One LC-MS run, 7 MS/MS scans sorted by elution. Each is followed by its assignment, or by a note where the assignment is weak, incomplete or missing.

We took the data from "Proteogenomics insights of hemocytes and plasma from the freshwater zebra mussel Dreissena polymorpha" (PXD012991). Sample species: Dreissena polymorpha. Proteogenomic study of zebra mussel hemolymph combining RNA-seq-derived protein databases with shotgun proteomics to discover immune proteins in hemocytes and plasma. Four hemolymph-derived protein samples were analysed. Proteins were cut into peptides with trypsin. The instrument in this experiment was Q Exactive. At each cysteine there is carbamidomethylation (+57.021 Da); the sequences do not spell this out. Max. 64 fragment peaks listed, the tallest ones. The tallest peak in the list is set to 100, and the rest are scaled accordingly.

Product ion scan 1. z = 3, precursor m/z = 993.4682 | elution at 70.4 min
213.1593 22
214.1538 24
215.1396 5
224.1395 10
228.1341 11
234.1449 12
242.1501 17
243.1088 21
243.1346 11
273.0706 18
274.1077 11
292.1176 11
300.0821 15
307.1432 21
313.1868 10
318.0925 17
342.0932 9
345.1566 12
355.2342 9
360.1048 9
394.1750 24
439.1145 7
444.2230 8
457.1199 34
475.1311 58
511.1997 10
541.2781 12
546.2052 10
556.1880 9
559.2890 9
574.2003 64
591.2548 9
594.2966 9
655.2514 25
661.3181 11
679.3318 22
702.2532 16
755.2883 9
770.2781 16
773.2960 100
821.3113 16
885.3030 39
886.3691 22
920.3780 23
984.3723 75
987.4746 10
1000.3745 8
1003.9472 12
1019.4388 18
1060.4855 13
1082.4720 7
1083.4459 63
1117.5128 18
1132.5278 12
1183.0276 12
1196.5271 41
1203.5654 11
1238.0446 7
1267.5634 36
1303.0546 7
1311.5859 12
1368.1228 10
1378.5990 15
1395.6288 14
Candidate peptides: {"QLIEQMNLSSIQ[Deamidated]DREICCYSISCK picked at isotope +2": "50%", "QLIEQMN[Deamidated]LSSIQDREICCYSISCK picked at isotope +2": "10%"}
Peak annotations (first sequence):
213.1593 22 ?
214.1538 24 a2
215.1396 5 ?
224.1395 10 b2-18
228.1341 11 ?
234.1449 12 ?
242.1501 17 b2
243.1088 21 ?
243.1346 11 ?
273.0706 18 ?
274.1077 11 ?
292.1176 11 ?
300.0821 15 ?
307.1432 21 y2
313.1868 10 ?
318.0925 17 ?
342.0932 9 ?
345.1566 12 ?
355.2342 9 b3
360.1048 9 ?
394.1750 24 y3
439.1145 7 ?
444.2230 8 ?
457.1199 34 ?
475.1311 58 ?
511.1997 10 ?
541.2781 12 ?
546.2052 10 ?
556.1880 9 ?
559.2890 9 ?
574.2003 64 ?
591.2548 9 ?
594.2966 9 y5
655.2514 25 ?
661.3181 11 ?
679.3318 22 ?
702.2532 16 ?
755.2883 9 ?
770.2781 16 ?
773.2960 100 ?
821.3113 16 ?
885.3030 39 ?
886.3691 22 ?
920.3780 23 ?
984.3723 75 ?
987.4746 10 ?
1000.3745 8 ?
1003.9472 12 y16^2
1019.4388 18 ?
1060.4855 13 y17^2
1082.4720 7 ?
1083.4459 63 ?
1117.5128 18 y18^2
1132.5278 12 ?
1183.0276 12 y19^2
1196.5271 41 ?
1203.5654 11 ?
1238.0446 7 y20-18^2
1267.5634 36 ?
1303.0546 7 y21-17^2
1311.5859 12 y21^2
1368.1228 10 y22^2
1378.5990 15 ?
1395.6288 14 ?

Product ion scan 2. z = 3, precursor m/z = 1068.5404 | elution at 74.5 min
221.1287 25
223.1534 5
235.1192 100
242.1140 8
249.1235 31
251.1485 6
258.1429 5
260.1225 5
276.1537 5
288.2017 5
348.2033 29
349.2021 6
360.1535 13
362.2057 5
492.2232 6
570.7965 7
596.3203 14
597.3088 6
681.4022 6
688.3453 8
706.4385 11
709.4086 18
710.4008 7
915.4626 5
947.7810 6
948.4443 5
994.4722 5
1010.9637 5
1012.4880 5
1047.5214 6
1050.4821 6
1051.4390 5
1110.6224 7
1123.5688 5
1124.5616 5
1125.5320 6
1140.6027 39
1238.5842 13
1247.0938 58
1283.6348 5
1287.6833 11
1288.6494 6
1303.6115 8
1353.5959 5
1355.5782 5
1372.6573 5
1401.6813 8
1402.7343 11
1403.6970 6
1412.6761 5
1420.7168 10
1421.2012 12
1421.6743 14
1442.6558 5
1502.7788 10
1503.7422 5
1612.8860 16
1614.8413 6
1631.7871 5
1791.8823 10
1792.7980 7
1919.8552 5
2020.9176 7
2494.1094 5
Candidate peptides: {"TFIPHIPFDITQCETNFPQARPVSEEK picked at isotope +2": "90%"}
Peak annotations:
221.1287 25 a2
223.1534 5 internal-HI-28
235.1192 100 internal-PH
242.1140 8 ?
249.1235 31 b2
251.1485 6 internal-HI
258.1429 5 y2-18
260.1225 5 ?
276.1537 5 y2
288.2017 5 ?
348.2033 29 internal-IPH
349.2021 6 ?
360.1535 13 internal-PFD
362.2057 5 b3
492.2232 6 y4
570.7965 7 y10^2
596.3203 14 b5
597.3088 6 ?
681.4022 6 a6
688.3453 8 y6
706.4385 11 ?
709.4086 18 b6
710.4008 7 ?
915.4626 5 ?
947.7810 6 ?
948.4443 5 ?
994.4722 5 ?
1010.9637 5 y17^2
1012.4880 5 ?
1047.5214 6 ?
1050.4821 6 ?
1051.4390 5 ?
1110.6224 7 ?
1123.5688 5 y10-17
1124.5616 5 ?
1125.5320 6 ?
1140.6027 39 y10
1238.5842 13 y21-17^2
1247.0938 58 y21^2
1283.6348 5 ?
1287.6833 11 y11
1288.6494 6 ?
1303.6115 8 y22^2
1353.5959 5 ?
1355.5782 5 ?
1372.6573 5 ?
1401.6813 8 y12
1402.7343 11 ?
1403.6970 6 ?
1412.6761 5 ?
1420.7168 10 ?
1421.2012 12 ?
1421.6743 14 ?
1442.6558 5 ?
1502.7788 10 y13
1503.7422 5 ?
1612.8860 16 ?
1614.8413 6 ?
1631.7871 5 y14
1791.8823 10 ?
1792.7980 7 ?
1919.8552 5 y16
2020.9176 7 y17
2494.1094 5 ?

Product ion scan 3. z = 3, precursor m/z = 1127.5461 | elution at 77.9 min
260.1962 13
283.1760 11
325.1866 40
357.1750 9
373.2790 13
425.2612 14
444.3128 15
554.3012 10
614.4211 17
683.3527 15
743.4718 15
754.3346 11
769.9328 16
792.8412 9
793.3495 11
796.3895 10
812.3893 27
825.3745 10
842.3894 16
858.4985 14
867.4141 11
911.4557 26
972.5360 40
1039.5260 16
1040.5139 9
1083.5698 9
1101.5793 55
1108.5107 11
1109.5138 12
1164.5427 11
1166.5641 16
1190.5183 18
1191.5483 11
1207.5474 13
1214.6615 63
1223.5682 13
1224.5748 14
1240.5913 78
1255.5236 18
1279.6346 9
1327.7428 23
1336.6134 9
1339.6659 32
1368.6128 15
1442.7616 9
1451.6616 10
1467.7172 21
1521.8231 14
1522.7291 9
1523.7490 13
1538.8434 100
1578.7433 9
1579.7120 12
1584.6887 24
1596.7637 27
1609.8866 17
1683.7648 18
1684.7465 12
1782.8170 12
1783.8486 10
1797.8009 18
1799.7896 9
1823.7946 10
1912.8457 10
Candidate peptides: {"GEECELLTHADITDVVEQVNSQVEEEHLR picked at isotope +2": "90%"}
Peak annotations:
260.1962 13 ?
283.1760 11 ?
325.1866 40 ?
357.1750 9 internal-VEQ
373.2790 13 ?
425.2612 14 y3
444.3128 15 ?
554.3012 10 y4
614.4211 17 ?
683.3527 15 y5
743.4718 15 ?
754.3346 11 ?
769.9328 16 ?
792.8412 9 b14^2
793.3495 11 b14^2 isotope
796.3895 10 ?
812.3893 27 y6
825.3745 10 ?
842.3894 16 b15^2
858.4985 14 ?
867.4141 11 ?
911.4557 26 y7
972.5360 40 ?
1039.5260 16 y8
1040.5139 9 ?
1083.5698 9 ?
1101.5793 55 ?
1108.5107 11 ?
1109.5138 12 y9-17
1164.5427 11 ?
1166.5641 16 ?
1190.5183 18 ?
1191.5483 11 ?
1207.5474 13 ?
1214.6615 63 ?
1223.5682 13 y10-17
1224.5748 14 y10-17 isotope
1240.5913 78 y10
1255.5236 18 b11
1279.6346 9 ?
1327.7428 23 ?
1336.6134 9 ?
1339.6659 32 y11
1368.6128 15 b12
1442.7616 9 ?
1451.6616 10 b13-18
1467.7172 21 y12
1521.8231 14 ?
1522.7291 9 ?
1523.7490 13 ?
1538.8434 100 ?
1578.7433 9 y13-18
1579.7120 12 y13-17
1584.6887 24 b14
1596.7637 27 y13
1609.8866 17 ?
1683.7648 18 b15
1684.7465 12 ?
1782.8170 12 b16
1783.8486 10 ?
1797.8009 18 ?
1799.7896 9 ?
1823.7946 10 ?
1912.8457 10 ?

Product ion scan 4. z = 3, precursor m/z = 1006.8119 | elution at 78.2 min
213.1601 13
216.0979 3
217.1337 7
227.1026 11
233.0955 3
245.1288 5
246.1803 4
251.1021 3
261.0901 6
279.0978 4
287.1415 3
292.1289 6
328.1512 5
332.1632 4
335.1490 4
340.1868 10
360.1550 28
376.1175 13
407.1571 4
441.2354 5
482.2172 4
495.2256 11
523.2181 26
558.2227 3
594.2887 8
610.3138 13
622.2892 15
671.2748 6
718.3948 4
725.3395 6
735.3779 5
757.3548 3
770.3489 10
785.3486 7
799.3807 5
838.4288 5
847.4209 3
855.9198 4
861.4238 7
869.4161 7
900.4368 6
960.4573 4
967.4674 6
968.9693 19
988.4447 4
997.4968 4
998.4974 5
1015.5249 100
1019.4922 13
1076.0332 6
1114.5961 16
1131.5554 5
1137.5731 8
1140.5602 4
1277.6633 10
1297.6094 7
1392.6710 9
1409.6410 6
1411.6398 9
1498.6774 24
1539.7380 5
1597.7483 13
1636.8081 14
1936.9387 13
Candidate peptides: {"SLMEDYQITPEIVSNCGLEIDKFCR picked at isotope +1": "70%", "SLMEDYQ[Deamidated]ITPEIVSNCGLEIDKFCR": "25%"}
The extra dalton could be deamidation or an isotope peak.
Peak annotations (first sequence):
213.1601 13 ?
216.0979 3 ?
217.1337 7 ?
227.1026 11 ?
233.0955 3 ?
245.1288 5 ?
246.1803 4 ?
251.1021 3 ?
261.0901 6 ?
279.0978 4 ?
287.1415 3 ?
292.1289 6 ?
328.1512 5 internal-TPE
332.1632 4 b3
335.1490 4 y2
340.1868 10 internal-PEI
360.1550 28 ?
376.1175 13 internal-MED
407.1571 4 internal-DYQ
441.2354 5 internal-ITPE
482.2172 4 y3
495.2256 11 ?
523.2181 26 ?
558.2227 3 b5-18
594.2887 8 ?
610.3138 13 y4
622.2892 15 ?
671.2748 6 ?
718.3948 4 ?
725.3395 6 y5
735.3779 5 ?
757.3548 3 ?
770.3489 10 ?
785.3486 7 ?
799.3807 5 y13^2
838.4288 5 y6
847.4209 3 ?
855.9198 4 y14^2
861.4238 7 ?
869.4161 7 ?
900.4368 6 ?
960.4573 4 y16-17^2
967.4674 6 y7
968.9693 19 y16^2
988.4447 4 ?
997.4968 4 ?
998.4974 5 ?
1015.5249 100 ?
1019.4922 13 y17^2
1076.0332 6 y18^2
1114.5961 16 ?
1131.5554 5 y19-17^2
1137.5731 8 y9
1140.5602 4 ?
1277.6633 10 ?
1297.6094 7 y10
1392.6710 9 ?
1409.6410 6 ?
1411.6398 9 y11
1498.6774 24 y12
1539.7380 5 ?
1597.7483 13 y13
1636.8081 14 ?
1936.9387 13 y16

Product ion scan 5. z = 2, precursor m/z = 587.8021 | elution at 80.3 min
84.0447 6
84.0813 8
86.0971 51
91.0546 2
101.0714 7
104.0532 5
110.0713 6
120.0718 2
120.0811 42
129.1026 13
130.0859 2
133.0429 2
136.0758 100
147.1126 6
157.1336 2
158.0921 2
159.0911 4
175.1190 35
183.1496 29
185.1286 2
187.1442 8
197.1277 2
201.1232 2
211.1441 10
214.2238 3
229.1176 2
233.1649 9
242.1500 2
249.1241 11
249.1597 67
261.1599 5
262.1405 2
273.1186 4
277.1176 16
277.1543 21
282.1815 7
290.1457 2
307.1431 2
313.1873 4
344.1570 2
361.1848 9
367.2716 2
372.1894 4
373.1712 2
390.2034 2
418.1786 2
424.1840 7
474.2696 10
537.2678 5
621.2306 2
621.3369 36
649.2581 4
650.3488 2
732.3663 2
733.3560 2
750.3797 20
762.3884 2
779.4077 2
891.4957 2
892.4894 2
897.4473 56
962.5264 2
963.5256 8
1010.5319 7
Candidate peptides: {"YLFEFLADR picked at isotope +1": "99%"}
Peak annotations:
84.0447 6 immonium E-18
84.0813 8 ?
86.0971 51 immonium L/I
91.0546 2 ?
101.0714 7 ?
104.0532 5 ?
110.0713 6 ?
120.0718 2 ?
120.0811 42 immonium F
129.1026 13 ?
130.0859 2 ?
133.0429 2 ?
136.0758 100 immonium Y
147.1126 6 ?
157.1336 2 internal-LA-28
158.0921 2 y1-17
159.0911 4 ?
175.1190 35 y1
183.1496 29 ?
185.1286 2 internal-LA
187.1442 8 ?
197.1277 2 ?
201.1232 2 ?
211.1441 10 ?
214.2238 3 ?
229.1176 2 ?
233.1649 9 internal-LF-28
242.1500 2 ?
249.1241 11 internal-FE-28
249.1597 67 a2
261.1599 5 internal-LF
262.1405 2 ?
273.1186 4 y2-17
277.1176 16 internal-FE
277.1543 21 b2
282.1815 7 ?
290.1457 2 y2
307.1431 2 ?
313.1873 4 ?
344.1570 2 y3-17
361.1848 9 y3
367.2716 2 ?
372.1894 4 internal-LFE-18
373.1712 2 ?
390.2034 2 internal-LFE
418.1786 2 ?
424.1840 7 internal-FEF
474.2696 10 y4
537.2678 5 internal-LFEF
621.2306 2 ?
621.3369 36 y5
649.2581 4 ?
650.3488 2 ?
732.3663 2 y6-18
733.3560 2 y6-17
750.3797 20 y6
762.3884 2 ?
779.4077 2 ?
891.4957 2 ?
892.4894 2 ?
897.4473 56 y7
962.5264 2 ?
963.5256 8 ?
1010.5319 7 y8

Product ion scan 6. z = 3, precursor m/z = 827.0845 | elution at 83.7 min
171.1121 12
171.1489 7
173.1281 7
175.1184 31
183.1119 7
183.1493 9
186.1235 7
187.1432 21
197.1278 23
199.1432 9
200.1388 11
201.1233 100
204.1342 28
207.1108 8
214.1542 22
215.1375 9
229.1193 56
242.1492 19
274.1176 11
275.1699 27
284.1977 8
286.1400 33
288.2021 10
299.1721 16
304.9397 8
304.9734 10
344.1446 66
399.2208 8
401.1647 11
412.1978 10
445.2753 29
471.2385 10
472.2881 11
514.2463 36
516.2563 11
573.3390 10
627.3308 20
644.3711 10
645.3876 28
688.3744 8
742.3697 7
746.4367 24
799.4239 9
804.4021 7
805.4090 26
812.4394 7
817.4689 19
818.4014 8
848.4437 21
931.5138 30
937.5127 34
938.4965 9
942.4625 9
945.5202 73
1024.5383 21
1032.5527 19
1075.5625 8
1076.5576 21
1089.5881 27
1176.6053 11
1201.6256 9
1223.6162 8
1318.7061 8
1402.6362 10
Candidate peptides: {"DLDLGIQMSWTQGTNATSLGLAGK picked at isotope +2": "98%"}
Peak annotations:
171.1121 12 internal-LG
171.1489 7 ?
173.1281 7 ?
175.1184 31 ?
183.1119 7 ?
183.1493 9 ?
186.1235 7 y2-18
187.1432 21 ?
197.1278 23 ?
199.1432 9 ?
200.1388 11 ?
201.1233 100 a2
204.1342 28 y2
207.1108 8 ?
214.1542 22 internal-IQ-28
215.1375 9 ?
229.1193 56 b2
242.1492 19 internal-IQ
274.1176 11 internal-SW
275.1699 27 y3
284.1977 8 internal-LGI
286.1400 33 internal-DLG
288.2021 10 ?
299.1721 16 internal-GIQ
304.9397 8 ?
304.9734 10 ?
344.1446 66 b3
399.2208 8 internal-LDLG
401.1647 11 ?
412.1978 10 ?
445.2753 29 y5
471.2385 10 ?
472.2881 11 ?
514.2463 36 b5
516.2563 11 ?
573.3390 10 ?
627.3308 20 b6
644.3711 10 ?
645.3876 28 y7
688.3744 8 ?
742.3697 7 ?
746.4367 24 y8
799.4239 9 ?
804.4021 7 ?
805.4090 26 ?
812.4394 7 ?
817.4689 19 y9
818.4014 8 ?
848.4437 21 ?
931.5138 30 y10
937.5127 34 ?
938.4965 9 ?
942.4625 9 ?
945.5202 73 ?
1024.5383 21 ?
1032.5527 19 y11
1075.5625 8 ?
1076.5576 21 ?
1089.5881 27 y12
1176.6053 11 ?
1201.6256 9 ?
1223.6162 8 ?
1318.7061 8 y14
1402.6362 10 ?

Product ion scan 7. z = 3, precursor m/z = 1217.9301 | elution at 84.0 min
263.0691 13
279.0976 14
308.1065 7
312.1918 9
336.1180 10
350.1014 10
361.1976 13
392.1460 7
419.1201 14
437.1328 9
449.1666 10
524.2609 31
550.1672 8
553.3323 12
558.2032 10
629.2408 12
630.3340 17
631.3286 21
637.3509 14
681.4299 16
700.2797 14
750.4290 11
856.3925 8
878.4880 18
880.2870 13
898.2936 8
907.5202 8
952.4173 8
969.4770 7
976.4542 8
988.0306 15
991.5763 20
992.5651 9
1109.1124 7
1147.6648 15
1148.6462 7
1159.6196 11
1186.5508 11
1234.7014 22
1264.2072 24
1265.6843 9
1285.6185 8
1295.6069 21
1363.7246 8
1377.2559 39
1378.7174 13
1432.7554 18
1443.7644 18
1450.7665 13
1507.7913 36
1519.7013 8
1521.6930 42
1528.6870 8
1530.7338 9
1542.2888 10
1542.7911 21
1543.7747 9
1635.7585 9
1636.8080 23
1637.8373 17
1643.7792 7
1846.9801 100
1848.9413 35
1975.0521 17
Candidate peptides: {"DM[Oxidation]SSMSDQPEPLTLQKPIEGSESGVLQLIYWR picked at isotope +1": "99%"}
Peak annotations:
263.0691 13 b2
279.0976 14 ?
308.1065 7 ?
312.1918 9 internal-PLT
336.1180 10 ?
350.1014 10 b3
361.1976 13 y2
392.1460 7 ?
419.1201 14 b4-18
437.1328 9 b4
449.1666 10 ?
524.2609 31 y3
550.1672 8 b5-18
553.3323 12 internal-PLTLQ
558.2032 10 ?
629.2408 12 ?
630.3340 17 ?
631.3286 21 ?
637.3509 14 y4
681.4299 16 internal-PLTLQK
700.2797 14 ?
750.4290 11 y5
856.3925 8 ?
878.4880 18 y6
880.2870 13 b8-18
898.2936 8 b8
907.5202 8 ?
952.4173 8 ?
969.4770 7 ?
976.4542 8 ?
988.0306 15 y17^2
991.5763 20 y7
992.5651 9 ?
1109.1124 7 ?
1147.6648 15 y9
1148.6462 7 ?
1159.6196 11 ?
1186.5508 11 ?
1234.7014 22 y10
1264.2072 24 y22^2
1265.6843 9 ?
1285.6185 8 ?
1295.6069 21 ?
1363.7246 8 y11
1377.2559 39 y24^2
1378.7174 13 ?
1432.7554 18 y12-18
1443.7644 18 ?
1450.7665 13 y12
1507.7913 36 y13
1519.7013 8 ?
1521.6930 42 ?
1528.6870 8 ?
1530.7338 9 ?
1542.2888 10 y27^2
1542.7911 21 y27^2 isotope
1543.7747 9 ?
1635.7585 9 ?
1636.8080 23 y14
1637.8373 17 ?
1643.7792 7 ?
1846.9801 100 y16
1848.9413 35 ?
1975.0521 17 y17